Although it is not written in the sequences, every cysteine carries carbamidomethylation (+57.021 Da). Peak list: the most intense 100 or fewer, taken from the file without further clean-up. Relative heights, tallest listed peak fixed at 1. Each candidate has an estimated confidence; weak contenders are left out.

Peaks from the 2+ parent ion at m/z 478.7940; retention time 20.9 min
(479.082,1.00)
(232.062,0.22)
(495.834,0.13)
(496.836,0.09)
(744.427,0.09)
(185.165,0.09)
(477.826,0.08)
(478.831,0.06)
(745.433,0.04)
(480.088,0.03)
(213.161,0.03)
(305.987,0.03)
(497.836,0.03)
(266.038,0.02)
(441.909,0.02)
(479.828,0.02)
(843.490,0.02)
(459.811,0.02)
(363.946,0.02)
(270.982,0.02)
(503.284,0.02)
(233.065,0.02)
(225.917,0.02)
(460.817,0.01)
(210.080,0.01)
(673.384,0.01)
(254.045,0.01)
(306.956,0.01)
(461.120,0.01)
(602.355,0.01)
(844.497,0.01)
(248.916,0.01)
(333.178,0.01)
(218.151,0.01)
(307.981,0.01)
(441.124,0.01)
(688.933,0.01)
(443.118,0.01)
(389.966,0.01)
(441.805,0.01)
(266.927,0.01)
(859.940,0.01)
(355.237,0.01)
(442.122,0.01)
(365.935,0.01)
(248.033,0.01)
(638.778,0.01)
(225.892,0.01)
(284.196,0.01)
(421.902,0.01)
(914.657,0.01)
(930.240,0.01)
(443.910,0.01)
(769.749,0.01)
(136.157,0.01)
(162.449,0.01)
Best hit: IVAAVGLDAK (prob. 0.99)
Mods: none
Monoisotopic mass: 955.5702 Da
Share of listed intensity explained: 15%
Bonds covered: 7 of 9
Observed mass: 955.573 Da
Order not shown by the fragments: G6-L7, A9-K10
Ions assigned: y2 = 218.151, y3 = 333.178, y5 = 503.284, y6 = 602.355, y7 = 673.384, y8 = 744.427, y9 = 843.490, b2 = 213.161, b3 = 284.196, b4 = 355.237, a2 = 185.165, y8 13C = 745.433, y9 13C = 844.497

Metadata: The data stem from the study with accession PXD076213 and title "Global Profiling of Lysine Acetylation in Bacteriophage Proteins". The study profiles lysine acetylation across the proteome of the Acinetobacter baumannii phage vB_AbaM_DLP3. It compares purified phage particles with phage-infected host cells sampled 15 minutes after infection, and tests several protein solubilisation methods (urea, RapiGest, deoxycholate) to improve coverage. The enzyme used for digestion was trypsin. Fragmentation: HCD; instrument: Q Exactive HF.